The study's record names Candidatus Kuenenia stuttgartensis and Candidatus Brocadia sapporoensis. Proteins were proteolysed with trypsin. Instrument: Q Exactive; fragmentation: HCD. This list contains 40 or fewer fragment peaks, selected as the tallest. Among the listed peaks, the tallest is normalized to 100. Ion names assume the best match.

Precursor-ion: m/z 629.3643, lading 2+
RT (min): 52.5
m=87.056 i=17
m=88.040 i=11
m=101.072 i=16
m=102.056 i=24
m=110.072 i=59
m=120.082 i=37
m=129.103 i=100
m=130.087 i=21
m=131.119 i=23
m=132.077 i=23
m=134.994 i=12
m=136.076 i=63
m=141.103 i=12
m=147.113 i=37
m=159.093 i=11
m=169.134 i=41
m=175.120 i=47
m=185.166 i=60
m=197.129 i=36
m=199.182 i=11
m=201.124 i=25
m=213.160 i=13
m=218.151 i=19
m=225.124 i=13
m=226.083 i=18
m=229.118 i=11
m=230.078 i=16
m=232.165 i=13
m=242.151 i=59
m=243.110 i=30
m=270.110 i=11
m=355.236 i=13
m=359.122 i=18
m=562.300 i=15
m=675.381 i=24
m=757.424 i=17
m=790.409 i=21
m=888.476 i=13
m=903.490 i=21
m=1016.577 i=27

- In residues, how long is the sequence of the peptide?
  Peptide length = 11 residues.

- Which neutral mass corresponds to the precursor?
  M = (m/z − 1.00728) × 2 = 1256.714 Da.

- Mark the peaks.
  242.151 [b2], 175.120 [y1], 1016.577 [y9], 675.381 [y6], 790.409 [y7], 903.490 [y8], 101.072 [immonium Q], 562.300 [y5], 225.124 [b2-NH3], 355.236 [b3], 88.040 [immonium D]

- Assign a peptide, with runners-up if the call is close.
  1. IQLLDLGSKDR: 99%

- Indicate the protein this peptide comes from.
  Outer membrane protein (OmpH-like) (kusta0034, Q1Q7I1, Kuenenia stuttgartiensis), residues 92 to 102; number of other genes with the same peptide: 1.

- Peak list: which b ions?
  b2 and b3.

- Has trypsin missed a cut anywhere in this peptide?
  Yes, 1: after K9.